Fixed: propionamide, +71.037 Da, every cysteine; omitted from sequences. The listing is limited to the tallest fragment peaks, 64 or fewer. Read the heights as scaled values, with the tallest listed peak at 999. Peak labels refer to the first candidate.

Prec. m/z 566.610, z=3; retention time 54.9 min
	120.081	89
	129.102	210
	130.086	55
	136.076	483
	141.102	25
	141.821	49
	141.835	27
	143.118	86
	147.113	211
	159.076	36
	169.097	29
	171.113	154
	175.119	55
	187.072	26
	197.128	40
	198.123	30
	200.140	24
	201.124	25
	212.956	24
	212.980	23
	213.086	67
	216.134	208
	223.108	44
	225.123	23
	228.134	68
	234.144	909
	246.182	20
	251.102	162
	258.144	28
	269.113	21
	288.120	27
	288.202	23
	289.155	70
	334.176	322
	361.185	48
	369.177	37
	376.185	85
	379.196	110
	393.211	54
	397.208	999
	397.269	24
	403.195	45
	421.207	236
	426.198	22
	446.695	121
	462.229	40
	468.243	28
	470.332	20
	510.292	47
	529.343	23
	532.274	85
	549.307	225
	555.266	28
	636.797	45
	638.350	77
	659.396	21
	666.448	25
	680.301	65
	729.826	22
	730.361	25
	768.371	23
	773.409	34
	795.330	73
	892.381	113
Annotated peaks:
- b2+, 171.113
- y8++, 446.695
- y8+, 892.381
- a2+, 143.118
- b7+, 638.350
- y7+, 795.330
- y6+, 680.301
- y1+, 175.119
- y3+, 361.185
- y4-NH3++, 223.108
- y4+, 462.229
Peptide candidates: {"IGPGVDVPAPDMSTGER": 0.90}
Mods: none | Chemical formula: C71H116N20O26S | Monoisotopic mass: 1696.8090 Da | Intensity explained: 14% | Cleavages seen: 8 of 16 | Termini: one end was not made by the enzyme | Residues whose order the peaks leave open: I1-G2, P3-V7, P8-A9, M12-S13, G15-E16

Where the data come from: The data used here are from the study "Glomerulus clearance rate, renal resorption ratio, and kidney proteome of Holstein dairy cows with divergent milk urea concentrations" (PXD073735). Sample organism: Bos taurus. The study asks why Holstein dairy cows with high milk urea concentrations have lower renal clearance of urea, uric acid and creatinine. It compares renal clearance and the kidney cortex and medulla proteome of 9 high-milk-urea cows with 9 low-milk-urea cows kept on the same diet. Experimental condition: strain: German Holstein; material: kidney cortex and medulla; medium: total mixed ration, 15% crude protein. Cleaved with trypsin. Acquisition instrument: Q Exactive HF.